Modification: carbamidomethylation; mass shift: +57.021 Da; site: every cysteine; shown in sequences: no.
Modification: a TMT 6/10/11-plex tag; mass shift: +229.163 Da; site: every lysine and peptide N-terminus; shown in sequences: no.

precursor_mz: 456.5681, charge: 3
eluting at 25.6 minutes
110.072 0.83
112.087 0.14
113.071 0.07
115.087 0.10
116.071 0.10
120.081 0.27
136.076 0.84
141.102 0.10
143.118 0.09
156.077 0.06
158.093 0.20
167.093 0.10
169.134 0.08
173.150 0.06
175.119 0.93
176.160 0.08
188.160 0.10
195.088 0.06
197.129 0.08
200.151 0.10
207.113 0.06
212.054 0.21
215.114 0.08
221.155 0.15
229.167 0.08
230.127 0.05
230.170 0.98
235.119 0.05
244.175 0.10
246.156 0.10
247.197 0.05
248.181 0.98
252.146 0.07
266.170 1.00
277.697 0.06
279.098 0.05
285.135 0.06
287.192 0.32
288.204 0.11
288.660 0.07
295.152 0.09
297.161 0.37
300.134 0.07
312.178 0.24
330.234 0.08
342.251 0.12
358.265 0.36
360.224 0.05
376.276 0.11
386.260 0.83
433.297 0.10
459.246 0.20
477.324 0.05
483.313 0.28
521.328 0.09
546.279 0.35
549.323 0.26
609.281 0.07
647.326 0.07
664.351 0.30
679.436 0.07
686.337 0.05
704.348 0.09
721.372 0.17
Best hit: GVYDGTSFHR
Estimated confidence: confident
Precursor mass error: -0.6 ppm | Explained intensity: 58% | Cleavages seen: 9 of 9 | Source protein: Peptidyl-prolyl cis-trans isomerase (Synpcc7942_0653, Q31QI4) | Protein positions: 89-98 | Measured neutral mass: 1366.682 Da | Order not shown by the fragments: none
Peak labels:
ion	m/z
immonium H	110.072
immonium R-NH3	112.087
immonium F	120.081
immonium Y	136.076
y1-NH3	158.093
y1	175.119
y3²⁺	230.127
whole tag	230.170
internal YD	279.098
internal FH	285.135
b1	287.192
y2-NH3	295.152
y2	312.178
a2	358.265
b2	386.260
y3	459.246
a3	521.328
y4	546.279
b3	549.323
y5	647.326
b4	664.351
y6-H2O	686.337
y6	704.348
b5	721.372

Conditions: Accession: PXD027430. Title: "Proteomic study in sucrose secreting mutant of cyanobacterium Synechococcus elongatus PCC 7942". Taxonomy: Synechococcus elongatus PCC 7942 = FACHB-805. Experimental condition: strain: PCC 7942. The peptides come from proteins digested with trypsin. The instrument in this experiment was Q Exactive HF.